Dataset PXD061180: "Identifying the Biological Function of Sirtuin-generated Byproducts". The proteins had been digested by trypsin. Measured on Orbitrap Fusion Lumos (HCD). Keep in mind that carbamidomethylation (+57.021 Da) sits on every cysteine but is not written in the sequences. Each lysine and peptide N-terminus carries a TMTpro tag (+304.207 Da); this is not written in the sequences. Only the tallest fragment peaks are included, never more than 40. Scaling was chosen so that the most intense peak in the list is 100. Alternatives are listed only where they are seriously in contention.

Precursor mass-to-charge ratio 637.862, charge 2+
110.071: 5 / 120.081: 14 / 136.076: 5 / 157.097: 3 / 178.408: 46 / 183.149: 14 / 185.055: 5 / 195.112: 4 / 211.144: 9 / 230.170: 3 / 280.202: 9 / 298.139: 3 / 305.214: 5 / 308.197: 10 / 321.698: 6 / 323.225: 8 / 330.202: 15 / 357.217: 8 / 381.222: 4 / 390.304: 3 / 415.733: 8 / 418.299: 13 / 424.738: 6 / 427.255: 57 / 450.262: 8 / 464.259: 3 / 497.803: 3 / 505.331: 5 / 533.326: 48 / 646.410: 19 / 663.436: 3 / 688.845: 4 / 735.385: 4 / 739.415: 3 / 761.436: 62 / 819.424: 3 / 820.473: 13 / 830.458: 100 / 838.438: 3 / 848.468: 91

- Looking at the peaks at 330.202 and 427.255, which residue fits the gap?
  The residue matching the gap of 97.053 is proline (P), residue mass 97.053.

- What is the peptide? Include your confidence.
  LDIDSPPIT
Probability correct: 99%
Alternative assignments: none in contention

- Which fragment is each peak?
  int(PI-CO) 183.149, int(PP) 195.112, int(PI) 211.144, cleaved tag 305.214, int(PPI) 308.197, y_3+ 330.202, a_1+ 390.304, b_1+ 418.299, y_4+ 427.255, a_2+ 505.331, b_2+ 533.326, b_3+ 646.410, b_4+ 761.436, a_5+ 820.473, b_5-H2O+ 830.458, b_5+ 848.468

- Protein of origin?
  Pyruvate kinase PKM (PKM, P14618), residues 33 to 41.

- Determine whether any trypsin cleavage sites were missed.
  None present.

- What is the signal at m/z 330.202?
  m/z 330.202 is y_3+: the last 3 residues (PIT), charge 1+.